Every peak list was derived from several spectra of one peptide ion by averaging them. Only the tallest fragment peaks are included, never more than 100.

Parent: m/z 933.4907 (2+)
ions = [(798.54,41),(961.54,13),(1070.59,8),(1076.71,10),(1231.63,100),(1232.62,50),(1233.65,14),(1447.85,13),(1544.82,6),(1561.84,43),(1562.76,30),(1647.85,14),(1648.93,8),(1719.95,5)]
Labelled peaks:
| m/z | ion |
|---|---|
| 798.54 | y4 |
| 961.54 | y5 +Y |
| 1231.63 | b7 |
| 1232.62 | b7 iso1 |
Candidate: (itraq8)-DEEINYYPSK(itraq8)
Assignment confidence: high
Modifications: an iTRAQ 8-plex tag on the N-terminus and an iTRAQ 8-plex tag on K10
Bonds covered: 3 of 9
Source protein: Catalase-3 (CAT3, Q42547)
Location: 387-396
Residues the ladder does not order: D1-N5, P8-K10

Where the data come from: Organism: Arabidopsis thaliana. Note that fragmentation was by CID. Fragment masses are of low resolution, good to about 0.5 m/z.